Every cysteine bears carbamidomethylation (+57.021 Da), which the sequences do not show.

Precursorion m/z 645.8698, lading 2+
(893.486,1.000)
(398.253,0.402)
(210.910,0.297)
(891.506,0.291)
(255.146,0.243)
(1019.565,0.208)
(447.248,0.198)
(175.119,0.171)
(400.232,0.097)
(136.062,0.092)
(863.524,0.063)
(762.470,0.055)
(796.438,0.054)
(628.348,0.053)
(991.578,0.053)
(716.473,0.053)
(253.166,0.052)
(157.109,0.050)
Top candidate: GALRPPVAEQPR (very high, 99%)
Modifications: none
Formula: C56H95N19O16
Theoretical neutral mass: 1289.7204 Da
Precursor error: +3.6 ppm
Backbone bonds with an ion: 6 of 11
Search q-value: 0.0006
From protein: Cell division protein FtsZ (ftsZ, Q57C84)
Taxon: Brucella abortus
Observed mass: 1289.725 Da
Cleavage: one end was not made by the enzyme
Residues whose order the peaks leave open: G1-R4, P6-A8
Fragment ions:
893.486 → y8
398.253 → b4
891.506 → b9
255.146 → y2-NH3
1019.565 → b10
447.248 → y8(2+)
175.119 → y1
400.232 → y3
762.470 → b8
796.438 → y7
991.578 → a10
157.109 → y1-H2O

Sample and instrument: Species sampled: Brucella abortus. For digestion, trypsin was used. Mass spectrometer: Q Exactive.